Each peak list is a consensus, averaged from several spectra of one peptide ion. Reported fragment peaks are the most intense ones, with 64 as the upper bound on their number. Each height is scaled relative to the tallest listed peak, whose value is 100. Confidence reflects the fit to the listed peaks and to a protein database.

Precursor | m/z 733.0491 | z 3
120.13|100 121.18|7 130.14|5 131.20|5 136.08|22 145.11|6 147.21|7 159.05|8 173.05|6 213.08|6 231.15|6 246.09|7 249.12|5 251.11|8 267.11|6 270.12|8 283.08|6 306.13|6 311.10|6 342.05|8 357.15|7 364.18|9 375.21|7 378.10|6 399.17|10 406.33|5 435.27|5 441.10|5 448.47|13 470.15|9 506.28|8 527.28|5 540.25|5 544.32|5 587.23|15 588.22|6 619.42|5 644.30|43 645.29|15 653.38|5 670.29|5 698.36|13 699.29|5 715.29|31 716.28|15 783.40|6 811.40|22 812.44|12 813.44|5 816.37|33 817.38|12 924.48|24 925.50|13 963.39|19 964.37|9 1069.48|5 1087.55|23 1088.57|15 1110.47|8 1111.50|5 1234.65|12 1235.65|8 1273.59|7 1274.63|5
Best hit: TGFAAIHLIYFFTAGPDEVK (very high, 99%)
Monoisotopic mass: 2196.1255 Da | Bond coverage: 14 of 19
Peaks accounted for: 120.13: immonium F, 130.14: y1-NH3, 136.08: immonium Y, 147.21: y1, 159.05: b2, 246.09: y2, 306.13: b3, 357.15: y3-H2O, 375.21: y3, 406.33: b8 2+, 587.23: y5, 588.22: y5 isotope, 644.30: y6, 645.29: y6 isotope, 670.29: a7, 698.36: b7, 699.29: b7 isotope, 715.29: y7, 716.28: y7 isotope, 783.40: a8, 811.40: b8, 812.44: b8 isotope, 816.37: y8, 817.38: y8 isotope, 924.48: b9, 925.50: b9 isotope, 963.39: y9, 964.37: y9 isotope, 1087.55: b10, 1088.57: b10 isotope, 1110.47: y10, 1111.50: y10 isotope, 1234.65: b11, 1235.65: b11 isotope, 1273.59: y11, 1274.63: y11 isotope

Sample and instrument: The sample is from Zea mays. Peptides were fragmented with HCD. MS2 resolution: low (0.5 m/z tolerance).